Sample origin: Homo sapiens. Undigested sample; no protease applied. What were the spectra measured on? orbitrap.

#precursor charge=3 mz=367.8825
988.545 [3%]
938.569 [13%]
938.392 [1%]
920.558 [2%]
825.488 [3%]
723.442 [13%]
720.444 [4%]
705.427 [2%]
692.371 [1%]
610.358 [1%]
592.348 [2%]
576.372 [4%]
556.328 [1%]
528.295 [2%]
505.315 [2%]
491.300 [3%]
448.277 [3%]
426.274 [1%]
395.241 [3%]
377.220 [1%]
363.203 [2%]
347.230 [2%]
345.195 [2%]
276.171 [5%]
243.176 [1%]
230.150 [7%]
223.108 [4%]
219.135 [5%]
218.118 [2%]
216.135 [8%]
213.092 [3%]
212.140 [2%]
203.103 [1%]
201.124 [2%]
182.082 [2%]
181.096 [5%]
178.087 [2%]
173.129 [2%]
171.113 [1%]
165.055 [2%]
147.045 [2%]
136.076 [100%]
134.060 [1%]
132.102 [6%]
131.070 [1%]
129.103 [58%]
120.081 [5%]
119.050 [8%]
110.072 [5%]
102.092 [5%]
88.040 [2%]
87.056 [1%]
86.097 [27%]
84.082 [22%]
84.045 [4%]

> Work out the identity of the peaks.
- immonium Y, 136.076
- immonium L/I, 86.097
- immonium K-NH3, 84.082
- y6, 723.442
- y8, 938.569
- internal SK, 216.135
- internal KT, 230.150
- y1, 132.102
- immonium F, 120.081
- b3-H2O++, 181.096
- internal KF, 276.171
- y2, 219.135
- y5, 576.372
- a2, 223.108
- y4, 448.277
- internal SKFK, 491.300
- y3, 347.230
- y8-H2O, 920.558
- internal SKF, 363.203
- internal KFKT, 505.315
- y6-H2O, 705.427
- y2-H2O, 201.124
- internal KT-H2O, 212.140
- internal SKF-H2O, 345.195
- y7++, 426.274
- internal FKT, 377.220

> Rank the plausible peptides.
YSKFKTKSL (99%)

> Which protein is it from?
UDP-N-acetylglucosamine--dolichyl-phosphate N-acetylglucosaminephosphotransferase (DPAGT1, Q9H3H5), residues 318 to 326.

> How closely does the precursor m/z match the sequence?
The calculated m/z comes out at 367.8816, for an error of +2.4 ppm.